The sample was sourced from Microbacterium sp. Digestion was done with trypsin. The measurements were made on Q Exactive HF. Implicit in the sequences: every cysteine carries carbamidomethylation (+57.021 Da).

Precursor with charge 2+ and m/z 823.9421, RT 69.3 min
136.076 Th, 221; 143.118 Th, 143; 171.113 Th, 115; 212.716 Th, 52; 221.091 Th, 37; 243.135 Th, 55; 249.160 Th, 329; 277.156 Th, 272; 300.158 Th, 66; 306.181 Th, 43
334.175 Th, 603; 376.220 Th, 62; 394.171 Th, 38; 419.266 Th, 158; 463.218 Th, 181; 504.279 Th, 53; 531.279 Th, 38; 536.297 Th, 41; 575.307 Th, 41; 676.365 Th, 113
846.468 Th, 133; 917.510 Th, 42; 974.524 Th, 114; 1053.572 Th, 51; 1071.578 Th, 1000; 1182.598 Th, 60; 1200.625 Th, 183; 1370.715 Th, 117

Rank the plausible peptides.
1) IYGIEPGAGLTAQTQK - 99%

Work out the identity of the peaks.
136.076 [Y immonium], 143.118 [internal GI-CO], 171.113 [internal GI], 221.091 [internal YG], 243.135 [internal IE], 249.160 [a2], 277.156 [b2], 300.158 [internal GIE], 306.181 [a3], 334.175 [b3], 376.220 [y3], 463.218 [internal YGIE], 504.279 [y4], 536.297 [y11^2], 575.307 [y5], 676.365 [y6], 846.468 [y8], 917.510 [y9], 974.524 [y10], 1053.572 [y11-H2O], 1071.578 [y11], 1182.598 [y12-H2O], 1200.625 [y12], 1370.715 [y14]